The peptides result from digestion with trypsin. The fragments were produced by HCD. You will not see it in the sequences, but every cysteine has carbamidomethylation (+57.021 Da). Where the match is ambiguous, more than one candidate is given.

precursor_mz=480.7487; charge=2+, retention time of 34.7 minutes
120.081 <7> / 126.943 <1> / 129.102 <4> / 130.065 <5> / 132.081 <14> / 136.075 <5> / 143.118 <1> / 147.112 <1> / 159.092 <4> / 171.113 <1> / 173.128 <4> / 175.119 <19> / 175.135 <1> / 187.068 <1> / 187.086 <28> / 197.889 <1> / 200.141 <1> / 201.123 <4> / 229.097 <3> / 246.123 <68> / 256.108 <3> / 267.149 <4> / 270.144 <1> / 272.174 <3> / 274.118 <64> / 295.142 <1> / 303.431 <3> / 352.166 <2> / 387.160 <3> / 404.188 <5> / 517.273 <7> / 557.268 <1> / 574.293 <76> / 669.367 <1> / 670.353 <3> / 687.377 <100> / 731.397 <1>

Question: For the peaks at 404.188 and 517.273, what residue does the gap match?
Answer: The gap is 113.085, which matches leucine or isoleucine (L/I), residue mass 113.084.

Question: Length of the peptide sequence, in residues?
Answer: 8 residues long.

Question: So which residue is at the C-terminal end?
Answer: R = arginine.

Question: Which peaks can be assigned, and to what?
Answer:
* 175.12 = y1+
* 404.19 = y3+
* 517.27 = y4+
* 574.29 = y5+
* 687.38 = y6+
* 274.12 = b2+
* 387.16 = y3-NH3+
* 557.27 = y5-NH3+
* 669.37 = y6-H2O+
* 670.35 = y6-NH3+
* 256.11 = b2-H2O+
* 246.12 = a2+
* 143.12 = internal LG-CO
* 171.11 = internal LG
* 159.09 = immonium W

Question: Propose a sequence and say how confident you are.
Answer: SWLGLNDR, probability 0.98

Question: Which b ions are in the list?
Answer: b2.